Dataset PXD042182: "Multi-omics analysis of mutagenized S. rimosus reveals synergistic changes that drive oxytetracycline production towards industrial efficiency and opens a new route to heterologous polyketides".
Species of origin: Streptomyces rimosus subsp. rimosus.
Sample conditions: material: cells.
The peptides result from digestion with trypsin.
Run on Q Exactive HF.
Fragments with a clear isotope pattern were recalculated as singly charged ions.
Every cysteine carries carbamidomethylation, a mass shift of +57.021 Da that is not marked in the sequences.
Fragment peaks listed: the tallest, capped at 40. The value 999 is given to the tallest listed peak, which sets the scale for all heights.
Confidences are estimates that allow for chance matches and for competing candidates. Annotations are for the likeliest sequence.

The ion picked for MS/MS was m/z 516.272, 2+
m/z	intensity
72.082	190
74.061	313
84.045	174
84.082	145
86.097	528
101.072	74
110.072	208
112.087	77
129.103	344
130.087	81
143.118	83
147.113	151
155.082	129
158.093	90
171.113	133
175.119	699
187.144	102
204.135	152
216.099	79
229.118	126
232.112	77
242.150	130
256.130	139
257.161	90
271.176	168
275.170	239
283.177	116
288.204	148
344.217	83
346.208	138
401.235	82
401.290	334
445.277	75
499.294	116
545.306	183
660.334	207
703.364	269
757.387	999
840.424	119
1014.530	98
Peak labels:
y1 +K	147.11
y2 +Q	275.17
y4 +AV	445.28
y6 +EE	703.36
b3 +GGT	216.10
y1-H2O	129.10
y1-NH3	130.09
y2-H2O	257.16
V immonium	72.08
T immonium	74.06
E-H2O immonium	84.05
K-NH3 immonium	84.08
L/I immonium	86.10
Q immonium	101.07
Peptide matches:
1. GGTIEEAVQK (almost certain)
Monoisotopic mass: 1030.5295 Da
Share of listed intensity explained: 36%
Cleavages seen: 5 of 9
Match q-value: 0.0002
Protein: DUF262 domain-containing protein (SRIMR7_12685, A0ABY3YZ59)
Location: 419-428
Protein's organism: Streptomyces rimosus
Measured neutral mass: 1030.529 Da